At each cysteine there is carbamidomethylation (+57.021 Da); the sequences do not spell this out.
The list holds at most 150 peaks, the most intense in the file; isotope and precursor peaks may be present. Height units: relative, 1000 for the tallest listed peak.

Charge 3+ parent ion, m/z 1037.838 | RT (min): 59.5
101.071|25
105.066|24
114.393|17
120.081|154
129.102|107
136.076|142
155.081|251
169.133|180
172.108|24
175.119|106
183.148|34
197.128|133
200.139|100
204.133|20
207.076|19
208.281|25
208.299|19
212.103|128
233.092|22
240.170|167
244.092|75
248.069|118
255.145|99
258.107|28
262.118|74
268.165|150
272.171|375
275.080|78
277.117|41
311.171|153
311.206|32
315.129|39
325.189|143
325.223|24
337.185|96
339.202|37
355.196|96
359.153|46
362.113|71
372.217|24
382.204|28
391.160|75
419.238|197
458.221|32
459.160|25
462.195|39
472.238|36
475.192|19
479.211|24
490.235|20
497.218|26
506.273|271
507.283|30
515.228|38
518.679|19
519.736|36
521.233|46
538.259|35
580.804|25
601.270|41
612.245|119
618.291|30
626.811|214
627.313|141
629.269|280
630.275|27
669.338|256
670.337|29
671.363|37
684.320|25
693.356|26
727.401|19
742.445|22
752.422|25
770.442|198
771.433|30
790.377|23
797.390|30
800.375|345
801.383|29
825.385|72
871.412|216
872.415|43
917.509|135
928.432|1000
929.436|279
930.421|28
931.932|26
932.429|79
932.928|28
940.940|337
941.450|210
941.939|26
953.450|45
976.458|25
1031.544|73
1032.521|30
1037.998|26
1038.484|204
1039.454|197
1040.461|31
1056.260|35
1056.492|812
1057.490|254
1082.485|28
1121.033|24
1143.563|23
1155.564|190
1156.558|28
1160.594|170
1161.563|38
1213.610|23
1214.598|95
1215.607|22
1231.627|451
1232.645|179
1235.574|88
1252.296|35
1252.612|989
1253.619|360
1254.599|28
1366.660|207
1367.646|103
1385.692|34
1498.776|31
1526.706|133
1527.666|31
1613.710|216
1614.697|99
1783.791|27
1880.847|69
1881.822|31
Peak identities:
ion	m/z
immonium Q	101.071
immonium F	120.081
immonium Y	136.076
int PG	155.081
int PV-CO	169.133
y1+	175.119
int PV	197.128
b2+	200.139
int NP	212.103
int NE	244.092
int SC	248.069
y2-NH3+	255.145
int EQ	258.107
int FN	262.118
int PGI	268.165
y2+	272.171
int CN	275.080
int NPV	311.171
int NEA	315.129
int PVQ	325.189
int APGI	339.202
int PGIS	355.196
int TEQ	359.153
int SCN	362.113
int FNE	391.160
y3+	419.238
int TEQV	458.221
int FNEA	462.195
int LTEQ	472.238
y4+	506.273
b9-H2O++	507.283
int PGISC	515.228
y9-H2O++	519.736
b10++	580.804
y11-NH3++	618.291
y11++	626.811
y11++ 13C	627.313
int PGISCN	629.269
int PGISCN 13C	630.275
y5+	669.338
y5+ 13C	670.337
b6+	671.363
b13++	693.356
a7+	742.445
b7-H2O+	752.422
b7+	770.442
y6+	800.375
y6+ 13C	801.383
y7+	871.412
y7+ 13C	872.415
b8+	917.509
y8+	928.432
y8+ 13C	929.436
y17-H2O++	931.932
y17-NH3++	932.429
y17-NH3++ 13C	932.928
y17++	940.940
y17++ 13C	941.450
y18++	976.458
b9+	1031.544
y9-NH3+	1039.454
y9-NH3+ 13C	1040.461
y9+	1056.492
y9+ 13C	1057.490
b21++	1121.033
b10-NH3+	1143.563
y10+	1155.564
y10+ 13C	1156.558
b10+	1160.594
b11-H2O+	1213.610
b11-NH3+	1214.598
b11-NH3+ 13C	1215.607
b11+	1231.627
y11-NH3+	1235.574
y11+	1252.612
y11+ 13C	1253.619
y12+	1366.660
b13+	1385.692
b14+	1498.776
y13+	1526.706
y14+	1613.710
y16+	1783.791
y17+	1880.847
Plausible peptides:
1) AKLTEQVFNEAPGISCNPVQGAMYSFPR (99%)
Mods: only the fixed ones
Formula: C137H211N37O42S2
Theoretical neutral mass: 3110.4954 Da
Bonds covered: 23 of 27
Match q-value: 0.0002
From protein: Alanine aminotransferase 1 (GPT, P24298)
Location: 390-417
Protein's organism: Homo sapiens
Neutral mass: 3110.492 Da
Order taken from the database: A1-K2, L3-Q6

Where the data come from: Source organism: Homo sapiens. Experimental condition: run type: fraction series; material: kidney cortex biopsy, pooled; fraction: gel slice 13. Enzymatic digestion was performed using trypsin. Measured on Q Exactive HF.